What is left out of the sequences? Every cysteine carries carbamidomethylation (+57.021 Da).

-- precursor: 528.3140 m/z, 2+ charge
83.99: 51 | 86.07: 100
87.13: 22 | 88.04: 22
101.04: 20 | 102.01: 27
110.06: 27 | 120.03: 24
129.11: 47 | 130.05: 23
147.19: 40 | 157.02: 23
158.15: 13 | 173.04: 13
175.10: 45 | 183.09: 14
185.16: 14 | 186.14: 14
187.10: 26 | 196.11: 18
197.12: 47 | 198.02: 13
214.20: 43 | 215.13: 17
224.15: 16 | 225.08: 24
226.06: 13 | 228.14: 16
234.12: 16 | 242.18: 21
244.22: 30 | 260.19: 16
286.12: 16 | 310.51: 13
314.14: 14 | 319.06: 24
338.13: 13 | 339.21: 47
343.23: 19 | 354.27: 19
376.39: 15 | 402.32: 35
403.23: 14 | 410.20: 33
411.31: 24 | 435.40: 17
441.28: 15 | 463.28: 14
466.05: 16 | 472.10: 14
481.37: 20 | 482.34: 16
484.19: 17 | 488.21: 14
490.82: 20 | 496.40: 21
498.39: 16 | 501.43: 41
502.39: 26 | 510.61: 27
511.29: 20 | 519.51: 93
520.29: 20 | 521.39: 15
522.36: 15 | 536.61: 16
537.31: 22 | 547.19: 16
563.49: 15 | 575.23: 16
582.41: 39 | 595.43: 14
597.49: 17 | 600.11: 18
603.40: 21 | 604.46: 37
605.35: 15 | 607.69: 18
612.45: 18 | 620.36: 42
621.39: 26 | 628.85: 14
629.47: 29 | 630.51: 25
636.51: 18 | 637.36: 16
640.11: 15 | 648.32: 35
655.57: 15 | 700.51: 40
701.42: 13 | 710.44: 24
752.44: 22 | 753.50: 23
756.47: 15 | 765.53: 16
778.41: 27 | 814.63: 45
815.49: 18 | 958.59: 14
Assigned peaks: 86.07 immonium L/I | 101.04 a1 | 129.11 y1-H2O | 147.19 y1 | 214.20 a2 | 224.15 b2-H2O | 242.18 b2 | 260.19 y2 | 339.21 b3-NH3 | 402.32 y4 | 410.20 b4-NH3 | 501.43 y5 | 519.51 prec-H2O^2+ | 537.31 b5-H2O | 612.45 y6-NH3 | 629.47 y6 | 700.51 y7 | 701.42 y7 iso1 | 814.63 y8 | 815.49 y8 iso1
Call: QLNAQVAALK
Match confidence: 0.99
Also possible: none
Elemental formula: C46H82N14O14
Theoretical neutral mass: 1054.6135 Da
Share of listed intensity explained: 31%
Protein match: Uncharacterized protein (TGME49_230340, S8GB40)
Residues: 538-547

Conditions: The biological source of the sample is Toxoplasma gondii. Cryo-EM structures of the Toxoplasma gondii conoid complexes were determined and conoid proteins identified. Proteomics of isolated conoid preparations (gel-separated, pooled sections) supported protein identification; a single run is deposited. Protein cleavage by trypsin. Instrument | Orbitrap Eclipse. Fragment tolerance: 0.5 m/z.